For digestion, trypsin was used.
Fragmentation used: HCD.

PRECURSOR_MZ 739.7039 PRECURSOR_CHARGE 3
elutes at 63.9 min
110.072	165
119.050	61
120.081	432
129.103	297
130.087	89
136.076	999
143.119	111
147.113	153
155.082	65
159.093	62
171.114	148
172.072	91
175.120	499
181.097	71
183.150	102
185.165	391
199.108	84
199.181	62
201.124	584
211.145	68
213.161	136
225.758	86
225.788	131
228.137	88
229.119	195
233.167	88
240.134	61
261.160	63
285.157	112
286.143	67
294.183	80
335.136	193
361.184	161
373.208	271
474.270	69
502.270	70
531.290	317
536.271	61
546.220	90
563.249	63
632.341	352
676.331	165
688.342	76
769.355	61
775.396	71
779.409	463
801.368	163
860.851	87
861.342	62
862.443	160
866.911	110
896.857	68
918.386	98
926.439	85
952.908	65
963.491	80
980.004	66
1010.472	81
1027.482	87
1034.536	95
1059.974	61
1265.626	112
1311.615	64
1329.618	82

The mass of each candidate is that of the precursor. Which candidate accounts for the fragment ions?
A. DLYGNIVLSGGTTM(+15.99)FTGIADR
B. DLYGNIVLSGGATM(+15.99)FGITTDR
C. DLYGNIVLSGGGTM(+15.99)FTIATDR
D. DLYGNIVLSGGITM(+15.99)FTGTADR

A

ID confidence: 90%
Ion assignments: 175.120 (y(1)) | 361.184 (y(3)) | 181.097 (y(3)(2+)) | 474.270 (y(4)) | 531.290 (y(5)) | 632.341 (y(6)) | 779.409 (y(7)) | 926.439 (y(8)) | 1027.482 (y(9)) | 1329.618 (y(13)) | 229.119 (b(2)) | 563.249 (b(5)) | 676.331 (b(6)) | 775.396 (b(7)) | 862.443 (y(8)-64) | 963.491 (y(9)-64) | 1010.472 (y(9)-17) | 1311.615 (y(13)-18) | 546.220 (b(5)-17) | 201.124 (a(2)) | 143.119 (int. GI-28) | 171.114 (int. GI) | 172.072 (int. GN) | 185.165 (int. IV-28) | 213.161 (int. IV) | 228.137 (int. NI) | 285.157 (int. GNI) | 335.136 (int. YGN) | 120.081 (immonium F) | 136.076 (immonium Y)